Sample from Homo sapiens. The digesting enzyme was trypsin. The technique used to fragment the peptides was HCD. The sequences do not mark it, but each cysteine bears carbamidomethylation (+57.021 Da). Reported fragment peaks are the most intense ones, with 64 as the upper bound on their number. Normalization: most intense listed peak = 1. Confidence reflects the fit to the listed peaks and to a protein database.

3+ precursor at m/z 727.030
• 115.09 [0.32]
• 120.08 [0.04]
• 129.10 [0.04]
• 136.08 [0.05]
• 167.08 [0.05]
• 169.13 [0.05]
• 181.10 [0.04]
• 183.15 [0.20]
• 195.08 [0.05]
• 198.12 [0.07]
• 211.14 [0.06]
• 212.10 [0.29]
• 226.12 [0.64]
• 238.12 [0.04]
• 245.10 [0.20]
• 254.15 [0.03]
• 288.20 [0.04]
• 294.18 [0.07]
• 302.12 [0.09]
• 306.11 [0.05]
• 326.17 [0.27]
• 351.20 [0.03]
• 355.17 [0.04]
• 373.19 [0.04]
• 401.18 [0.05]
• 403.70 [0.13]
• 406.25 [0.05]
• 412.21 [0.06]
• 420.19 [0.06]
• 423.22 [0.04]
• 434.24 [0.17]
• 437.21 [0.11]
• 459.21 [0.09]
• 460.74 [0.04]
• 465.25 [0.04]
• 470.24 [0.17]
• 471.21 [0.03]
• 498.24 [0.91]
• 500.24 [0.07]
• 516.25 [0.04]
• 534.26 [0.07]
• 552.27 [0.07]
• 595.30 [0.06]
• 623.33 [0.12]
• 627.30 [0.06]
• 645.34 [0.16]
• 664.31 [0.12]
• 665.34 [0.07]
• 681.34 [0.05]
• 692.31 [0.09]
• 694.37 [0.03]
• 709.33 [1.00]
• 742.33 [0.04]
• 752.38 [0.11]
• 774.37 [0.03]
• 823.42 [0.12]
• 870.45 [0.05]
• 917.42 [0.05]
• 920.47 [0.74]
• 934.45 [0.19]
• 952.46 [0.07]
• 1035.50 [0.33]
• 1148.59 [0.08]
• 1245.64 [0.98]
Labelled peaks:
- y2, 294.18
- y3, 423.22
- y4, 552.27
- y6, 752.38
- y7, 823.42
- y7++, 412.21
- y8, 920.47
- y8++, 460.74
- y9, 1035.50
- y10, 1148.59
- y11, 1245.64
- y11++, 623.33
- b2, 245.10
- b3, 302.12
- b5, 498.24
- b6, 595.30
- b7, 709.33
- b9, 934.45
- y1-H2O, 129.10
- y4-H2O, 534.26
- y7-NH3++, 403.70
- b2-CH4SO, 181.10
- b3-CH4SO, 238.12
- b5-CH4SO, 434.24
- b7-CH4SO, 645.34
- b7-NH3, 692.31
- b9-CH4SO, 870.45
- b9-NH3, 917.42
- a5, 470.24
- a7, 681.34
- int PI-CO, 183.15
- int PQ-CO, 198.12
- int PI, 211.14
- int PN, 212.10
- int PQ, 226.12
- int GPV, 254.15
- int GPVP, 351.20
- int M(+15.99)GPV, 401.18
- int PNPQ, 437.21
- int SLEE, 459.21
- int PASLEE, 627.30
- immonium F, 120.08
Best match: PM(+15.99)GPVPNPQPIDPASLEEFK, 0.99
Share of listed intensity explained: 83%
Backbone bonds with an ion: 14 of 19